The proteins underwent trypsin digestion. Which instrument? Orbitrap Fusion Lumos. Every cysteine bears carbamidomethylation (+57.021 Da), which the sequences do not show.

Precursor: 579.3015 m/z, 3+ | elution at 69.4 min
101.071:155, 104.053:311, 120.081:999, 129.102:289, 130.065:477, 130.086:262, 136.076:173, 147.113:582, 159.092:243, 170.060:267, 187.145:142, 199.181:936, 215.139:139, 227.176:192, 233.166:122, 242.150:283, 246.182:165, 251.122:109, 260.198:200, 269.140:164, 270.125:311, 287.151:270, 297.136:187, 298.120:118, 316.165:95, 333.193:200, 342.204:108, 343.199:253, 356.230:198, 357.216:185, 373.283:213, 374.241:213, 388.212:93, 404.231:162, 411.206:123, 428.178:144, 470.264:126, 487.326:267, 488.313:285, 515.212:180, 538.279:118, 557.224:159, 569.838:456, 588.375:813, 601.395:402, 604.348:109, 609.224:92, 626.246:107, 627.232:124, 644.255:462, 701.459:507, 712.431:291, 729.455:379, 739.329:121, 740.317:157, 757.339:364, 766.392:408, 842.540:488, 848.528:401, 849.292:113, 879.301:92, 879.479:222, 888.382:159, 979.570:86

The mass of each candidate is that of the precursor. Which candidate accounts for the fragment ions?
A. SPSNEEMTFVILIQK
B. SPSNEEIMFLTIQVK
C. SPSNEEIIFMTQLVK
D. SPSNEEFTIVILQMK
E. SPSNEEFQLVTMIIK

Candidate B. Ion matches (b and y): 3 for A, 12 for B, 8 for C, 3 for D and 6 for E.

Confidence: 0.99
Labelled peaks: Q immonium at 101.071; M immonium at 104.053; F immonium at 120.081; y1-H2O+ at 129.102; y1-NH3+ at 130.086; y1+ at 147.113; y2+ at 246.182; int(TIQ) at 343.199; y3-H2O+ at 356.230; y3-NH3+ at 357.216; y3+ at 374.241; int(PSNE) at 428.178; y4+ at 487.326; b5+ at 515.212; int(PSNEE) at 557.224; y5+ at 588.375; b6-H2O+ at 626.246; b6-NH3+ at 627.232; b6+ at 644.255; y6+ at 701.459; b7-H2O+ at 739.329; b7-NH3+ at 740.317; b7+ at 757.339; y7+ at 848.528; b8+ at 888.382; y8+ at 979.570